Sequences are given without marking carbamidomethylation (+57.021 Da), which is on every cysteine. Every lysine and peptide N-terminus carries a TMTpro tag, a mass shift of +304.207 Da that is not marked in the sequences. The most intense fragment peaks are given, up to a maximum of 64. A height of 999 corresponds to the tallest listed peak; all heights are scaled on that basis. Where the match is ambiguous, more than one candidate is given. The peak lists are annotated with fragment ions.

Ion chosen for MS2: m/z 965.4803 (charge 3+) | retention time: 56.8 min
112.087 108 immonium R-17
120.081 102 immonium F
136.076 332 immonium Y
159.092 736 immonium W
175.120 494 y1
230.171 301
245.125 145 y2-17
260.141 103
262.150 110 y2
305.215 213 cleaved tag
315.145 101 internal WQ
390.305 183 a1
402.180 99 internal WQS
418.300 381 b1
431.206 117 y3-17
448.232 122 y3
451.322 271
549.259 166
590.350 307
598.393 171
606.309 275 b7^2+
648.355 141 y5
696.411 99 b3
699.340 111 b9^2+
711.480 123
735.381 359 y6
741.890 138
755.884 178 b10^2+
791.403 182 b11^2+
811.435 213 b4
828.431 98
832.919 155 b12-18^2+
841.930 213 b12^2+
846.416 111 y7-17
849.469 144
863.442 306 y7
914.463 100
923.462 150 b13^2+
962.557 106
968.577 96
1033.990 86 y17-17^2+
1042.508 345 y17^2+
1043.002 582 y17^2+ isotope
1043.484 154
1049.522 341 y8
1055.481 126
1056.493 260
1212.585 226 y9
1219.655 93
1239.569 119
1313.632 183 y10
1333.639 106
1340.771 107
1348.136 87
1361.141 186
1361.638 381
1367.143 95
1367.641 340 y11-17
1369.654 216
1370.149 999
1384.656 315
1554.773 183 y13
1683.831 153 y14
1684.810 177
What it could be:
1. LMFDREDEGLATYWQSVTWSR: firm
Modified residues: only the fixed ones
Formula: C124[13C]7H193N31[15N]2O39S
Monoisotopic mass: 2893.4030 Da
Error: +5.6 ppm
Explained intensity: 60%
Source protein: Netrin-G2 (Ntng2, Q8R4F1)
Measured neutral mass: 2893.419 Da
Order not shown by the fragments: M2-F3, R5-D7, V17-T18

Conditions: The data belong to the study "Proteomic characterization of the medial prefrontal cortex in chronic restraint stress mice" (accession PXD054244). The sample was prepared from Mus musculus. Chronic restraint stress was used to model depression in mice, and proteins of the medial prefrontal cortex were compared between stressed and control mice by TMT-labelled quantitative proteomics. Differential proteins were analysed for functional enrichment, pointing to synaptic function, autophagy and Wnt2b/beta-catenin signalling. Digestion enzyme: trypsin. The instrument used was Orbitrap Fusion Lumos.